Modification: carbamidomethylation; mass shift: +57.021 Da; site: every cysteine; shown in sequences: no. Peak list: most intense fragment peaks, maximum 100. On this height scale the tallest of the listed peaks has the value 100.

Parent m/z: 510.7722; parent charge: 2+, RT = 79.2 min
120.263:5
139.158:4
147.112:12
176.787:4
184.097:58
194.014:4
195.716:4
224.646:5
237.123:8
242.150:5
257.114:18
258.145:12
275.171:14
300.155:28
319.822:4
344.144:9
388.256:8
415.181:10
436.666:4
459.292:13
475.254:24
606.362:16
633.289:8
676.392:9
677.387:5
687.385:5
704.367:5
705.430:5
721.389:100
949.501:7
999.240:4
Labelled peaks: y1 +K (147.112), y2 +Q (275.171), y3 +L (388.256), y4 +A (459.292), y5 +F (606.362), y6 +D (721.389), y7 +K[+100.0160] (949.501), y7^2 (475.254), b2 +AK[+100.0160] (300.155), b3 +D (415.181), b5 +FA (633.289), y2-17 (258.145), y6-17 (704.367), int. LQ (242.150), int. K[+100.0160]D (344.144)
Peptide: AK[+100.0160]DFALQK
Probability correct: 99%
PTMs: succinylation on K2
Formula: C46H73N11O15
Explained intensity: 65%
Bonds covered: 7 of 7
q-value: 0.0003

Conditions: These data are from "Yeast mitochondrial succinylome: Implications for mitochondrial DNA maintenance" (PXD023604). Material from Saccharomyces cerevisiae was analysed. Conditions of this sample: material: mitochondria (mitoplasts); genotype: wild type; extract: anti-succinyllysine enrichment. Enzymatic digestion was performed using trypsin. MS/MS on LTQ Orbitrap Elite, fragmentation by HCD.